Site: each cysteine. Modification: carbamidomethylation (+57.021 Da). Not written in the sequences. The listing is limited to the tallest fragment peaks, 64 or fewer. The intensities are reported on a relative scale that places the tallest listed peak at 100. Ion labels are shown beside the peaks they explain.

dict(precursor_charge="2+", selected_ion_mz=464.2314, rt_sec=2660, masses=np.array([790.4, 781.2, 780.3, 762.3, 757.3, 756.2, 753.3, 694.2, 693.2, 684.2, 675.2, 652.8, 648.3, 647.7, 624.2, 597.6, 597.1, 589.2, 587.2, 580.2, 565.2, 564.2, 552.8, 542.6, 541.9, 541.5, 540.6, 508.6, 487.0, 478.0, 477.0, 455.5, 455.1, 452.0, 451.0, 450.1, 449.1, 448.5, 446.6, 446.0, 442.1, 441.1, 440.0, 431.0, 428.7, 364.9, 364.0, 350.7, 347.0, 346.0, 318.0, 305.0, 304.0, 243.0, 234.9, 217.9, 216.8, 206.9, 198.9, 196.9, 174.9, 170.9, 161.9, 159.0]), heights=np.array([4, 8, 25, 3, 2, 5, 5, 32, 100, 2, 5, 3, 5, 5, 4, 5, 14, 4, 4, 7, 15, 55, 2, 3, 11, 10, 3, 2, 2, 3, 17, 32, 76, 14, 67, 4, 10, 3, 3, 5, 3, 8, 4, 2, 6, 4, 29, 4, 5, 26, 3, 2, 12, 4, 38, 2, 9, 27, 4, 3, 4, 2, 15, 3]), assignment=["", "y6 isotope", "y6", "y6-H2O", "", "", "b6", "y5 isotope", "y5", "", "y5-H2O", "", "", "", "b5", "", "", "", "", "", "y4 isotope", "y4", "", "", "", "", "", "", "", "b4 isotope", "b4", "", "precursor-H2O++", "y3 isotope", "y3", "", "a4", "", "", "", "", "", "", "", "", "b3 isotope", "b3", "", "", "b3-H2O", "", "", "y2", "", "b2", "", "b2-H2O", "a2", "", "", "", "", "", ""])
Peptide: FSEIFER (prob. 0.99)
PTMs: none; Molecular formula: C43H62N10O13; Precursor error: -1.7 ppm

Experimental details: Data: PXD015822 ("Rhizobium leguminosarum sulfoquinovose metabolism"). Source species: Rhizobium cf. leguminosarum. Sample conditions: material: whole cell lysate; treatment: sulfoquinovose. Proteolysis was carried out with trypsin. Spectra were recorded on LTQ Orbitrap Elite using CID fragmentation. Fragments were measured at unit resolution, so match them within 0.5 m/z.